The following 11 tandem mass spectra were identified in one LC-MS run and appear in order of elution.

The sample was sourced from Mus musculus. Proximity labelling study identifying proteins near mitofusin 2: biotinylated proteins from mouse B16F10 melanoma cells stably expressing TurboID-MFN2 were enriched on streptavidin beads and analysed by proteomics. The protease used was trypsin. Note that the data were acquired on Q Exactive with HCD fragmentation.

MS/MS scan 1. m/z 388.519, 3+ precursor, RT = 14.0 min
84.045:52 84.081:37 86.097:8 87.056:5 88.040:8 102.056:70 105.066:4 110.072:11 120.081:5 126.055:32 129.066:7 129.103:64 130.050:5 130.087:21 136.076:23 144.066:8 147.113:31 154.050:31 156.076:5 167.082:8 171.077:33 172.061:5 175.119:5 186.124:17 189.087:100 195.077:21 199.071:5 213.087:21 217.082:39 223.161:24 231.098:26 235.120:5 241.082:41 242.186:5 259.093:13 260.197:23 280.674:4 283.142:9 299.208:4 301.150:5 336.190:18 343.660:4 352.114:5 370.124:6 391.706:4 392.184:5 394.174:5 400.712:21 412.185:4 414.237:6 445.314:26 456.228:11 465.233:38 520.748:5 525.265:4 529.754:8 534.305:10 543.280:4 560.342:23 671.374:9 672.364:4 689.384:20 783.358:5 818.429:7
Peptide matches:
1) SEEEEDGKLK - 0.99
Calculated mass: 1162.5354 Da
Assignments:
147.113,y1
260.197,y2
445.314,y4
223.161,y4^2+
560.342,y5
280.674,y5^2+
689.384,y6
818.429,y7
217.082,b2
129.103,y1-H2O
130.087,y1-NH3
242.186,y2-H2O
671.374,y6-H2O
672.364,y6-NH3
336.190,y6-H2O^2+
400.712,y7-H2O^2+
465.233,y8-H2O^2+
529.754,y9-H2O^2+
199.071,b2-H2O
189.087,a2
299.208,int. GKL
301.150,int. DGK
414.237,int. DGKL
84.045,Imm-E-H2O
84.081,Imm-K-NH3
86.097,Imm-L/I
88.040,Imm-D
102.056,Imm-E

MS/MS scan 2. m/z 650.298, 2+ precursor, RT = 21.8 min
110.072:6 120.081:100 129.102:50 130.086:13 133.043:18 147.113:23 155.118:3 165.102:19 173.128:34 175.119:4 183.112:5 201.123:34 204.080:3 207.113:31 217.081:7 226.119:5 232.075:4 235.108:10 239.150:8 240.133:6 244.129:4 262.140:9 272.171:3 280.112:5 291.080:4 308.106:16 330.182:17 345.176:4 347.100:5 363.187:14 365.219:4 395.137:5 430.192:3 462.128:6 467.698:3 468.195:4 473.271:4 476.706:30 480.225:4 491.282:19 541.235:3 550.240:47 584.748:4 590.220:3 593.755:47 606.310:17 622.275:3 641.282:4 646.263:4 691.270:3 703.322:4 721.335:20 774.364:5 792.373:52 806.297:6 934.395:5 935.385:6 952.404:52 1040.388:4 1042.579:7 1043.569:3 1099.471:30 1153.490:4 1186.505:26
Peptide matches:
1) ISFC(cam)ADDKTDK - 0.99
Calculated mass: 1298.5813 Da
Assignments:
147.113,y1
262.140,y2
363.187,y3
491.282,y4
606.310,y5
721.335,y6
792.373,y7
952.404,y8
476.706,y8^2+
1099.471,y9
550.240,y9^2+
1186.505,y10
593.755,y10^2+
201.123,b2
1153.490,b10
129.102,y1-H2O
130.086,y1-NH3
244.129,y2-H2O
345.176,y3-H2O
473.271,y4-H2O
703.322,y6-H2O
774.364,y7-H2O
934.395,y8-H2O
935.385,y8-NH3
467.698,y8-H2O^2+
468.195,y8-NH3^2+
541.235,y9-H2O^2+
584.748,y10-H2O^2+
183.112,b2-H2O
330.182,b3-H2O
173.128,a2
204.080,int. C(cam)A-CO
207.113,int. SF-CO
217.081,int. TD
232.075,int. C(cam)A
235.108,int. SF
280.112,int. FC(cam)-CO
308.106,int. FC(cam)
347.100,int. C(cam)AD
395.137,int. SFC(cam)
430.192,int. ADDK
462.128,int. C(cam)ADD
120.081,Imm-F
133.043,Imm-C(cam)

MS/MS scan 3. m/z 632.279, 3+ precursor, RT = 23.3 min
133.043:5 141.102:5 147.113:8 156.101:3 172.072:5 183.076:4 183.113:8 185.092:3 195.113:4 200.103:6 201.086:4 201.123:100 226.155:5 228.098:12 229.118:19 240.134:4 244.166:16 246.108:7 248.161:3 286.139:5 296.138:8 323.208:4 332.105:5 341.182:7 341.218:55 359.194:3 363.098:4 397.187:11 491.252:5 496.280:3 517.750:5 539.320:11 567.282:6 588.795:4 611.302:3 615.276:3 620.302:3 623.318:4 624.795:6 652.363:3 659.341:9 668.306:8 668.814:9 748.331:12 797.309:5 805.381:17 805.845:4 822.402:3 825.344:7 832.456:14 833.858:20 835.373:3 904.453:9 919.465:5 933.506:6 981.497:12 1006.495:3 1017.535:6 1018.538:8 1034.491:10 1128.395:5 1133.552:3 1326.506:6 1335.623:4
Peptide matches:
1) DLGNC(cam)SDVDNHEPTPPK - 0.99
Calculated mass: 1893.8163 Da
Assignments:
147.113,y1
244.166,y2
341.218,y3
539.320,y5
919.465,y8
1034.491,y9
517.750,y9^2+
1133.552,y10
567.282,y10^2+
624.795,y11^2+
1335.623,y12
668.306,y12^2+
748.331,y13^2+
833.858,y15^2+
229.118,b2
286.139,b3
226.155,y2-H2O
323.208,y3-H2O
825.344,y15-NH3^2+
201.123,a2
172.072,int. GN
195.113,int. PP
332.105,int. GNC(cam)
363.098,int. C(cam)SD
133.043,Imm-C(cam)

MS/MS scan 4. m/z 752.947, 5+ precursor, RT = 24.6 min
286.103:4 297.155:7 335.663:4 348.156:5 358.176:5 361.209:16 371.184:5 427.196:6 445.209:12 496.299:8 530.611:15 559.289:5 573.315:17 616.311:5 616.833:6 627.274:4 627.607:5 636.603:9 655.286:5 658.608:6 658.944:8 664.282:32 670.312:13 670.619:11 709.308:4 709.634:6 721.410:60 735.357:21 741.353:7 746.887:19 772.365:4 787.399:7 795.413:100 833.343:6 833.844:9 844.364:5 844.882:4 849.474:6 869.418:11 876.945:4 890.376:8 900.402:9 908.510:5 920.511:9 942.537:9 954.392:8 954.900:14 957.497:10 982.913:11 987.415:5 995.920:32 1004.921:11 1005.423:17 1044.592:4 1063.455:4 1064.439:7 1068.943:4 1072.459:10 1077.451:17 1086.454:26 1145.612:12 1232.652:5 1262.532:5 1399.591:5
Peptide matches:
1) SSEPVREDSSGMHHENQTYPPYSPQAQPQAIHR - 0.90
Calculated mass: 3759.7084 Da
Assignments:
496.299,y4
721.410,y6
361.209,y6^2+
849.474,y7
920.511,y8
1145.612,y10
573.315,y10^2+
1232.652,y11
616.833,y11^2+
746.887,y13^2+
795.413,y14^2+
530.611,y14^3+
876.945,y15^2+
900.402,b8
1262.532,b12
1399.591,b13
833.343,b15^2+
890.376,b16^2+
954.392,b17^2+
636.603,b17^3+
1004.921,b18^2+
1086.454,b19^2+
286.103,b3-H2O
995.920,b18-H2O^2+
1077.451,b19-H2O^2+
297.155,int. PQA
348.156,int. PYS
358.176,int. YPP
445.209,int. PPYS
833.844,b15^2+ 13C
954.900,b17^2+ 13C
1005.423,b18^2+ 13C

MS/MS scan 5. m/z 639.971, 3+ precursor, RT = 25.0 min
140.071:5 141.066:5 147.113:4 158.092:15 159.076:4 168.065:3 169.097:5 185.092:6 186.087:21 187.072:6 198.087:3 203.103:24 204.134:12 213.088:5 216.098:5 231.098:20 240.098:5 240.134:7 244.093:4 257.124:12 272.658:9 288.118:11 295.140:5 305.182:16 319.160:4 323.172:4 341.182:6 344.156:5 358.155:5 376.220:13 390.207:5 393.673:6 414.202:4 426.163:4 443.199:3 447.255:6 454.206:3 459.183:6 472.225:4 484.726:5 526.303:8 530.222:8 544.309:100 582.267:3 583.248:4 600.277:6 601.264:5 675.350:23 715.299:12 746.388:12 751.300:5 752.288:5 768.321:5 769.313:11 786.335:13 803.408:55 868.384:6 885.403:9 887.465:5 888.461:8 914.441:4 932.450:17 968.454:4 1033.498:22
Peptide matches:
1) NAASQQDAVTEGAMPAATGK - 0.99
Calculated mass: 1916.8898 Da
Assignments:
147.113,y1
204.134,y2
305.182,y3
376.220,y4
447.255,y5
544.309,y6
272.658,y6^2+
675.350,y7
746.388,y8
803.408,y9
932.450,y10
1033.498,y11
186.087,b2
257.124,b3
344.156,b4
600.277,b6
715.299,b7
786.335,b8
885.403,b9
526.303,y6-H2O
914.441,y10-H2O
240.098,b3-NH3
454.206,b5-H2O
582.267,b6-H2O
583.248,b6-NH3
768.321,b8-H2O
769.313,b8-NH3
868.384,b9-NH3
158.092,a2
141.066,int. AS-H2O
159.076,int. AS
169.097,int. PA
187.072,int. DA
198.087,int. SQ-H2O
203.103,int. TE-CO
213.088,int. TE-H2O
216.098,int. SQ
231.098,int. TE
240.134,int. PAA
244.093,int. QD
288.118,int. TEG
341.182,int. PAAT
414.202,int. QDAV
459.183,int. SQQD

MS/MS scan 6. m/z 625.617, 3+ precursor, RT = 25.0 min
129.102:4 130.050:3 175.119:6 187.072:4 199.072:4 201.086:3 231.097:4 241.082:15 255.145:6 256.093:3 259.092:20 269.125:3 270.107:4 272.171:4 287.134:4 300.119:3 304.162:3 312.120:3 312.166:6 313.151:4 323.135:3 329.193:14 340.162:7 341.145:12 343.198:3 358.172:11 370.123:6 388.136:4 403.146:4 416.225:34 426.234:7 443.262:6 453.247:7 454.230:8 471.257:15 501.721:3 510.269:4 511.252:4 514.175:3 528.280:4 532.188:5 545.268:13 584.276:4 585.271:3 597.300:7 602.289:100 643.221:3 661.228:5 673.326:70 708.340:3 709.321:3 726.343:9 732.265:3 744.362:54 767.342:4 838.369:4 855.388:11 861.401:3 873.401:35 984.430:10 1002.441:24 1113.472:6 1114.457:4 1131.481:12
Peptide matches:
1) QGTAIGSEEEEAAGESGPR - 0.99
Calculated mass: 1873.8290 Da
Assignments:
175.119,y1
272.171,y2
329.193,y3
416.225,y4
545.268,y5
602.289,y6
673.326,y7
287.134,b3
358.172,b4
471.257,b5
528.280,b6
873.401,b9
1002.441,b10
1131.481,b11
255.145,y2-NH3
312.166,y3-NH3
584.276,y6-H2O
269.125,b3-H2O
270.107,b3-NH3
340.162,b4-H2O
341.145,b4-NH3
453.247,b5-H2O
454.230,b5-NH3
510.269,b6-H2O
511.252,b6-NH3
597.300,b7-H2O
726.343,b8-H2O
855.388,b9-H2O
984.430,b10-H2O
1113.472,b11-H2O
1114.457,b11-NH3
443.262,a5
187.072,int. GE
201.086,int. EA
231.097,int. EE-CO
241.082,int. EE-H2O
259.092,int. EE
343.198,int. GTAI
370.123,int. EEE-H2O
388.136,int. EEE
403.146,int. GSEE

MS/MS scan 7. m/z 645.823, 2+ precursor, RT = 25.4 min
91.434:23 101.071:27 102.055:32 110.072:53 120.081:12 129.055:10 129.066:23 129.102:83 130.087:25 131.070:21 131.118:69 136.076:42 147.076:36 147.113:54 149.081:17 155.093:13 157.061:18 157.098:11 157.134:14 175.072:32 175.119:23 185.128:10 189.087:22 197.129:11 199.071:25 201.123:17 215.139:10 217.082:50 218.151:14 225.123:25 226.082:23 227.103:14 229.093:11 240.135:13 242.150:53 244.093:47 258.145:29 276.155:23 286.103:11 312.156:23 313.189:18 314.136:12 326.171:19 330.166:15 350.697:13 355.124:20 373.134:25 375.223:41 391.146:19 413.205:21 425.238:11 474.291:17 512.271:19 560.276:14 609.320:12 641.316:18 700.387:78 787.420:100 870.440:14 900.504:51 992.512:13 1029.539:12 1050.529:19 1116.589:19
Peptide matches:
1) SSSELSPEVVEK - 0.99
Calculated mass: 1289.6351 Da
Assignments:
147.113,y1
276.155,y2
375.223,y3
474.291,y4
700.387,y6
350.697,y6^2+
787.420,y7
900.504,y8
1029.539,y9
175.072,b2
391.146,b4
129.102,y1-H2O
130.087,y1-NH3
258.145,y2-H2O
157.061,b2-H2O
244.093,b3-H2O
373.134,b4-H2O
147.076,a2
312.156,int. SEL-H2O
314.136,int. SPE
326.171,int. PEV
330.166,int. SEL
413.205,int. SPEV
425.238,int. PEVV
102.055,Imm-E

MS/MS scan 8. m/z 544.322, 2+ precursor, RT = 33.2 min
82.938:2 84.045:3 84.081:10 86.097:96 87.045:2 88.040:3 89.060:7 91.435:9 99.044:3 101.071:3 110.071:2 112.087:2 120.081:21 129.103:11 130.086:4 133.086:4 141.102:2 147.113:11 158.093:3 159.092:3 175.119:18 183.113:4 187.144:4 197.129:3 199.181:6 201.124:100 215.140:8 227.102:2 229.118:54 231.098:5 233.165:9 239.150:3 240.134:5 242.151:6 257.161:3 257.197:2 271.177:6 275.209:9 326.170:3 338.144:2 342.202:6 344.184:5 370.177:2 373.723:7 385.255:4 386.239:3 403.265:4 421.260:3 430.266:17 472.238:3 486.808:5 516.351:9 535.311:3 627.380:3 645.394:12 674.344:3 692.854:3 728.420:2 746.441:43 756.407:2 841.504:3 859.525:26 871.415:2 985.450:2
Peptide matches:
1) DLLTELQKK - 0.99
Calculated mass: 1086.6285 Da
Assignments:
147.113,y1
275.209,y2
403.265,y3
516.351,y4
645.394,y5
746.441,y6
373.723,y6^2+
859.525,y7
430.266,y7^2+
486.808,y8^2+
229.118,b2
342.202,b3
129.103,y1-H2O
130.086,y1-NH3
257.197,y2-H2O
385.255,y3-H2O
386.239,y3-NH3
627.380,y5-H2O
421.260,y7-H2O^2+
88.040,a1
201.124,a2
535.311,p-H2O^2+
187.144,int. LT-CO
197.129,int. LT-H2O
215.140,int. LT
231.098,int. TE
242.151,int. LQ
257.161,int. QK
326.170,int. LTE-H2O
344.184,int. LTE
472.238,int. TELQ
84.045,Imm-E-H2O
84.081,Imm-K-NH3
86.097,Imm-L/I
101.071,Imm-Q

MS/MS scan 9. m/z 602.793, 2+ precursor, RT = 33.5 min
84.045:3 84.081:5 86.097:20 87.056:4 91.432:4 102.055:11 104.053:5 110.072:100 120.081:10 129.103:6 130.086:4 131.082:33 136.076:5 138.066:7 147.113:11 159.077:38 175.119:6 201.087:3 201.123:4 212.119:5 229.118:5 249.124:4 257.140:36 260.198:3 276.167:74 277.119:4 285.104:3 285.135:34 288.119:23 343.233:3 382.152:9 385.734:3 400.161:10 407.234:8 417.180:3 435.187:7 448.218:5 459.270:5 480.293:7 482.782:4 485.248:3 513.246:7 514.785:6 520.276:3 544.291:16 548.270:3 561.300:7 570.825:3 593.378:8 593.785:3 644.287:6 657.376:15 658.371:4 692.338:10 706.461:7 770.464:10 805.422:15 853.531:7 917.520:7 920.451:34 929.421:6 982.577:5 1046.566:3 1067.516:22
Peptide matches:
1) HFDLMIGDTR - 0.99
Calculated mass: 1203.5706 Da
Assignments:
175.119,y1
276.167,y2
448.218,y4
561.300,y5
692.338,y6
805.422,y7
920.451,y8
1067.516,y9
285.135,b2
400.161,b3
513.246,b4
644.287,b5
929.421,b8
382.152,b3-H2O
257.140,a2
485.248,a4
593.785,p-H2O^2+
201.123,int. DL-CO
229.118,int. DL
417.180,int. MIGD
86.097,Imm-L/I
104.053,Imm-M
110.072,Imm-H
120.081,Imm-F

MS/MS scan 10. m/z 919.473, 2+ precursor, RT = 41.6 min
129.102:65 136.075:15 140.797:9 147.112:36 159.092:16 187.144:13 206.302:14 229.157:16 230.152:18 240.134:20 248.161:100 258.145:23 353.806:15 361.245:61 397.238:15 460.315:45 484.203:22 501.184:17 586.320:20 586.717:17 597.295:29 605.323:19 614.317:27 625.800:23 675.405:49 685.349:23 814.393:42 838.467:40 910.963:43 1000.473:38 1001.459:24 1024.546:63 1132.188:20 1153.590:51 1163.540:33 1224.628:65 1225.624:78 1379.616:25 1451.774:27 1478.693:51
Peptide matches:
1) KEENLAEWYSQVITK - 0.99
Calculated mass: 1836.9258 Da
Assignments:
147.112,y1
248.161,y2
361.245,y3
460.315,y4
675.405,y6
838.467,y7
1024.546,y8
1153.590,y9
1224.628,y10
258.145,b2
614.317,b5
685.349,b6
814.393,b7
1000.473,b8
1163.540,b9
129.102,y1-H2O
240.134,b2-H2O
484.203,b4-NH3
597.295,b5-NH3
230.152,a2
586.320,a5
910.963,p-NH3^2+
136.075,Imm-Y
159.092,Imm-W
1225.624,y10 13C

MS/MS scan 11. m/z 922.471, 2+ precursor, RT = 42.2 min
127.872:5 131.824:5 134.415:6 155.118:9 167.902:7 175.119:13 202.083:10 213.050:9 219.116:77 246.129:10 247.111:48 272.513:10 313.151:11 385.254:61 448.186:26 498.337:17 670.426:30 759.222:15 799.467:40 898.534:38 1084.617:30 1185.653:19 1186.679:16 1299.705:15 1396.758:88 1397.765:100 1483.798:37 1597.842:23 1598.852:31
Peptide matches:
1) M(ox)VNSPNTWVEATLPLR - 0.99
Calculated mass: 1842.9298 Da
Assignments:
175.119,y1
385.254,y3
498.337,y4
670.426,y6
799.467,y7
898.534,y8
1084.617,y9
1185.653,y10
1299.705,y11
1396.758,y12
1483.798,y13
1597.842,y14
247.111,b2
448.186,b4
219.116,a2
202.083,int. NS
313.151,int. PNT
1397.765,y12 13C
1598.852,y14 13C